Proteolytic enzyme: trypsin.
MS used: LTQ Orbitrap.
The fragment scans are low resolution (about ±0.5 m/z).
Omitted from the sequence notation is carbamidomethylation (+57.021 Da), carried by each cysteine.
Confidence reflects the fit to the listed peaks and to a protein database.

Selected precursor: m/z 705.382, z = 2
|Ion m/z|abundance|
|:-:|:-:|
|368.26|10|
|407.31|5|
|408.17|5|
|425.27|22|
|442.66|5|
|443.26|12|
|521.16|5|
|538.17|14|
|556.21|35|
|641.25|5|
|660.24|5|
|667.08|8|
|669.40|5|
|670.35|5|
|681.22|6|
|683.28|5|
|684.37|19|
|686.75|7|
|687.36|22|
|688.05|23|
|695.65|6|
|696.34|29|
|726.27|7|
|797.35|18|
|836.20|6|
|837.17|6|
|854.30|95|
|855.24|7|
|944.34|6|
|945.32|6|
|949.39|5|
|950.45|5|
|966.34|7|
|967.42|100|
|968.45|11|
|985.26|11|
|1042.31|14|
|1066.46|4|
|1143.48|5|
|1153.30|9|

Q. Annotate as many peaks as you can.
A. {"368.26": "y3 +TNK[Label:13C(6)]", "425.27": "y4 +G", "684.37": "y6 +QM", "797.35": "y7 +L", "854.30": "y8 +G", "967.42": "y9 +I", "1066.46": "y10 +V", "1153.30": "y11 +S", "641.25": "y12^2 +Q", "443.26": "b5", "726.27": "b8 +IGL", "985.26": "b10 +QM", "1042.31": "b11 +G", "1143.48": "b12 +T", "408.17": "y4-NH3", "667.08": "y6-NH3", "949.39": "y9-H2O", "538.17": "b6-H2O or y5-H2O", "556.21": "y5 or b6", "696.34": "parent-H2O^2", "855.24": "y8 M+1"}

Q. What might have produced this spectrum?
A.
* AGQSVIGLQMGTNK[Label:13C(6)] | 0.99

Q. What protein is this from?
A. Calponin-3 (Cnn3, Q9DAW9), residues 159 to 172.

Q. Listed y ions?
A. y3, y4, y6, y7, y8, y9, y10, y11 and y12.

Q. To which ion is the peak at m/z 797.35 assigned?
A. m/z 797.35: y7, the last 7 residues (LQMGTNK), charge 1+.

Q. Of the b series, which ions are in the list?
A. b5, b8, b10, b11 and b12.